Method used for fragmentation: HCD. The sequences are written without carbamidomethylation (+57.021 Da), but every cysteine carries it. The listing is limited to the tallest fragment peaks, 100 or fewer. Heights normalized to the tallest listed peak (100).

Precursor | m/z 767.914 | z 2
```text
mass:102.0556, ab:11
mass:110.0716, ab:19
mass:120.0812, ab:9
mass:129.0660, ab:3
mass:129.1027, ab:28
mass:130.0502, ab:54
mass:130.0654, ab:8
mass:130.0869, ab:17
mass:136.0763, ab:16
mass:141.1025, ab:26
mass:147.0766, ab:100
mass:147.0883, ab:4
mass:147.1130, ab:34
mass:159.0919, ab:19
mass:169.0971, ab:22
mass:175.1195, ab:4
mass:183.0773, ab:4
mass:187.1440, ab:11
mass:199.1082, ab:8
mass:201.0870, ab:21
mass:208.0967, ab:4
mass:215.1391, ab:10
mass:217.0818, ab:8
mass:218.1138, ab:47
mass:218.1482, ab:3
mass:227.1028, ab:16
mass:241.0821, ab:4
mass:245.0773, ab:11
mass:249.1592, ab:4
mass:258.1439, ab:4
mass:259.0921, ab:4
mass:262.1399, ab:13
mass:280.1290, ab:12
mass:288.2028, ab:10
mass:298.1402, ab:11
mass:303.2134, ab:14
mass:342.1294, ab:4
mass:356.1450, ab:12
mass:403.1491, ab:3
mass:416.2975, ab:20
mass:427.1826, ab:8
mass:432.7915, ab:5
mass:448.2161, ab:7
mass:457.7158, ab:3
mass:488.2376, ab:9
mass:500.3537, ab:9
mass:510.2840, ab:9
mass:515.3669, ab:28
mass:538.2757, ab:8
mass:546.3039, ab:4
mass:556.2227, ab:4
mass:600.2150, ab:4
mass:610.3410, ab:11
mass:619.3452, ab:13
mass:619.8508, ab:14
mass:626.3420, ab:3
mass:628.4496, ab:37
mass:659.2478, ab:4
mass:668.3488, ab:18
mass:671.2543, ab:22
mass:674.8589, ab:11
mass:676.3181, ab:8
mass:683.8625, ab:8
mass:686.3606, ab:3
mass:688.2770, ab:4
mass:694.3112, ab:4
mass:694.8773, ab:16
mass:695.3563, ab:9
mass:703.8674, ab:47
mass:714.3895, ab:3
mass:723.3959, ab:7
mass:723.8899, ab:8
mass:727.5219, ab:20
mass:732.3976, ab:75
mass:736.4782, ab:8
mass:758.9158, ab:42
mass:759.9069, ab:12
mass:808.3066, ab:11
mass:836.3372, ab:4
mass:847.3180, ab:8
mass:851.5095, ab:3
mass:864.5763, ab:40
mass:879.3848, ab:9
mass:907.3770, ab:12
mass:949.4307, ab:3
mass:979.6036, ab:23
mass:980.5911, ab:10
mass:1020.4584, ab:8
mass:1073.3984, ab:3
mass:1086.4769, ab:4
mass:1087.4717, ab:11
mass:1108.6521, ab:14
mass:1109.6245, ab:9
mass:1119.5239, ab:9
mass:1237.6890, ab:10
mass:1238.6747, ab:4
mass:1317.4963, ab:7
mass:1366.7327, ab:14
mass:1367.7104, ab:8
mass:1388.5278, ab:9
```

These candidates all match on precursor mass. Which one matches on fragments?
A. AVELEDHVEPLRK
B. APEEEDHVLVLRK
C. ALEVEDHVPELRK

APEEEDHVLVLRK, labeled B. A count of matched b and y ions gives 5 for A, 24 for B and 5 for C.

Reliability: very strong, 99%
Fragment ions: 102.0556 is imm. E; 110.0716 is imm. H; 129.1027 is y1-H2O; 130.0869 is y1-NH3; 141.1025 is a2; 147.1130 is y1; 169.0971 is b2; 199.1082 is internal-PE-CO; 217.0818 is internal-ED-CO; 227.1028 is internal-PE; 241.0821 is internal-EE-H2O; 245.0773 is internal-ED; 259.0921 is internal-EE; 280.1290 is b3-H2O; 298.1402 is b3; 303.2134 is y2; 356.1450 is internal-PEE; 416.2975 is y3; 427.1826 is b4; 432.7915 is y7++; 515.3669 is y4; 556.2227 is b5; 600.2150 is internal-PEEED; 610.3410 is y10-H2O++; 619.3452 is y10++; 619.8508 is y10++ isotope; 628.4496 is y5; 671.2543 is b6; 674.8589 is y11-H2O++; 683.8625 is y11++; 723.3959 is y12-H2O++; 723.8899 is y12-NH3++; 727.5219 is y6; 732.3976 is y12++; 758.9158 is precursor-H2O++; 808.3066 is b7; 864.5763 is y7; 879.3848 is a8; 907.3770 is b8; 979.6036 is y8; 1020.4584 is b9; 1108.6521 is y9; 1119.5239 is b10; 1237.6890 is y10; 1366.7327 is y11